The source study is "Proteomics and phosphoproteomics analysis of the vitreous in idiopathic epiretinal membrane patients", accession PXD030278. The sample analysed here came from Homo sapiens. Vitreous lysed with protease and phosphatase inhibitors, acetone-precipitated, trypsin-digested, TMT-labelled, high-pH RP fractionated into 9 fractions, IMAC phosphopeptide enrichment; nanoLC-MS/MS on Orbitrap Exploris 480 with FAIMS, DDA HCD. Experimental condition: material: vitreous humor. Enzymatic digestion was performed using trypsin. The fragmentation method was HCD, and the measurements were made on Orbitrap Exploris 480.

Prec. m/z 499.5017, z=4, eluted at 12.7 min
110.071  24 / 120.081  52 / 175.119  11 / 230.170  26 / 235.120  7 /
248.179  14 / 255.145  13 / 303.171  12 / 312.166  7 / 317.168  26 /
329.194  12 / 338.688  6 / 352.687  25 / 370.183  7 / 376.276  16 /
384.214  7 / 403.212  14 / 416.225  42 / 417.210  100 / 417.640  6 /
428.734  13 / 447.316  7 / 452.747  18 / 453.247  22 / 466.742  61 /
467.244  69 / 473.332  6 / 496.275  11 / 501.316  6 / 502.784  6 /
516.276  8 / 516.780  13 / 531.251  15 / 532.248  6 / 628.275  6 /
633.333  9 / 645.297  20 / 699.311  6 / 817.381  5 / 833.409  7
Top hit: [+229.1629]-HEHAEVVFTANDSGPR
P(correct): 0.99
Elemental formula: C83[13C]4H132N25[15N]O28; Matched intensity: 75%; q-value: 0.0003; Protein match: Transthyretin (TTR, P02766); Location: 108-123; Measured neutral mass: 1993.978 Da; Specificity: one end was not made by the enzyme
Identified fragments: 417.210 b5++ | 467.244 b6++ isotope | 466.742 b6++ | 120.081 F immonium | 416.225 y4 | 317.168 b3++ | 230.170 tag ion | 352.687 b4++ | 110.071 H immonium | 645.297 y6 | 531.251 y5 | 255.145 y2-NH3 | 329.194 y3 | 175.119 y1 | 496.275 b2 | 633.333 b3 | 516.276 b7++ | 833.409 b5 | 312.166 y3-NH3 | 628.275 y6-NH3 | 699.311 y7-NH3 | 817.381 y8